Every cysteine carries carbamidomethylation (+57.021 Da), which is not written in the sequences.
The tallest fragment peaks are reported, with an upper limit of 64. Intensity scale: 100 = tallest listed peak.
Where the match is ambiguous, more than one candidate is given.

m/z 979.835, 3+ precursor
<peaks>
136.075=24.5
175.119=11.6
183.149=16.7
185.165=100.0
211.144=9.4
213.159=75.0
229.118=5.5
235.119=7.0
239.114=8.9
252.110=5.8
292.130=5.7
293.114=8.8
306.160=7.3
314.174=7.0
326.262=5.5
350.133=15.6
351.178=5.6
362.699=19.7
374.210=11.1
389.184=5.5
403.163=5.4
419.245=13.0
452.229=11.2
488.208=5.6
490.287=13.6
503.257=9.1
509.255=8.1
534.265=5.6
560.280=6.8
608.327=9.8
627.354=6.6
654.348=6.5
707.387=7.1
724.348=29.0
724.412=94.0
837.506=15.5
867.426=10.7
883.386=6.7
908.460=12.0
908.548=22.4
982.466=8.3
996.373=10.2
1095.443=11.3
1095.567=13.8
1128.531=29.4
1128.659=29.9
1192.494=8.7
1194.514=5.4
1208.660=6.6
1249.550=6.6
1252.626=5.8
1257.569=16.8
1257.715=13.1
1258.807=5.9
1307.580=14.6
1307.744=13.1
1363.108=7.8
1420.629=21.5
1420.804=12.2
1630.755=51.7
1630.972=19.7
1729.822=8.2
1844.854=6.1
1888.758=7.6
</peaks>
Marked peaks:
185.165	a2
213.159	b2
136.075	Y immonium
362.699	y6++
350.133	internal-YEG
490.287	y4
419.245	y3
175.119	y1
374.210	internal-PIY
306.160	y2
314.174	y5++
292.130	internal-GYA
351.178	internal-HNV
Best hit: IVLDSGDGVTHNVPIYEGYALPHAIMR - 0.90
Modifications: none
Calculated mass: 2936.4855 Da
Matched intensity: 31%
Backbone bonds with an ion: 7 of 26
Observed mass: 2936.483 Da
Residues the ladder does not order: I1-V2, L3-L21

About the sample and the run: Source organism: Homo sapiens. Experimental condition: clinical group: histologically normal; time: adult; material: gallbladder; extract: SDS-PAGE gel protein fractionation; method: gel fractionation, LTQ Orbitrap Elite; fraction: 20. Ions fragmented via HCD.